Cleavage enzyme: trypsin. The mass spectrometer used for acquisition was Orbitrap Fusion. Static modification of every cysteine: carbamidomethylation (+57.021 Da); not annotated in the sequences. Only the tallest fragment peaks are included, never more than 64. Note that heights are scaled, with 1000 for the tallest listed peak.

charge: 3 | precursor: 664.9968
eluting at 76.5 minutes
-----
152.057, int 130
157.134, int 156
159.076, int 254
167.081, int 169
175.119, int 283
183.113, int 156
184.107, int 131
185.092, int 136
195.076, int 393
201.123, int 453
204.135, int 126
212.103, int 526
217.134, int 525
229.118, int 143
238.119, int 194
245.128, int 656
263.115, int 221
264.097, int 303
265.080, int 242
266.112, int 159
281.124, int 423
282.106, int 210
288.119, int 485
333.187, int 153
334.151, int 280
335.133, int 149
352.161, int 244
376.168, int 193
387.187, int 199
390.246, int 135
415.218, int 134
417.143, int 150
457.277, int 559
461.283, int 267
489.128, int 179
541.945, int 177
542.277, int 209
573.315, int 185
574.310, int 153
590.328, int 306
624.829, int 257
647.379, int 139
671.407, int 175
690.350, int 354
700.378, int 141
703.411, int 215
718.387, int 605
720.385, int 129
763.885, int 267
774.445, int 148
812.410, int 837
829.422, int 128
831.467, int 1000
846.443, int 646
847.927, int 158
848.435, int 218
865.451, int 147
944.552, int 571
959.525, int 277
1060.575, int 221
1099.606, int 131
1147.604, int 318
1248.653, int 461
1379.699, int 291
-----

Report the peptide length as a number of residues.
Number of residues: 18.

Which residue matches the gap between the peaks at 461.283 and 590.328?
Gap 129.045: glutamate (E), residue mass 129.043.

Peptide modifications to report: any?
No, nothing to report.

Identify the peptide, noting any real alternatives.
NPSAPFMTSTLQQEASRK (confidence 99%)

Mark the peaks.
812.410 -> y14++; 245.128 -> internal-PF; 846.443 -> y7; 718.387 -> y6; 212.103 -> b2; 217.134 -> internal-PF-CO; 288.119 -> internal-EAS; 1248.653 -> y11; 281.124 -> b3-H2O; 195.076 -> b2-NH3; 690.350 -> y12++; 1147.604 -> y10; 590.328 -> y5; 1379.699 -> y12; 959.525 -> y8; 461.283 -> y4; 763.885 -> y13++; 624.829 -> y11++; 159.076 -> internal-SA; 352.161 -> b4-H2O; 1060.575 -> y9; 848.435 -> y15++ isotope; 282.106 -> b3-NH3; 376.168 -> internal-PFM; 167.081 -> internal-PS-H2O; 847.927 -> y15++; 574.310 -> y10++; 700.378 -> y6-H2O; 185.092 -> internal-PS; 390.246 -> y3; 184.107 -> a2; 829.422 -> y7-NH3

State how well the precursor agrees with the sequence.
A theoretical m/z of 664.9984 puts the error at -2.5 ppm.

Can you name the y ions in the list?
y3, y4, y5, y6, y7, y8, y9, y10, y11, y12, y13, y14 and y15.

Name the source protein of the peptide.
DNA topoisomerase 1 (topA, Q5LNX4, Ruegeria pomeroyi), residues 256 to 273.

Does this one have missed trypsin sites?
It contains 1, located after R17.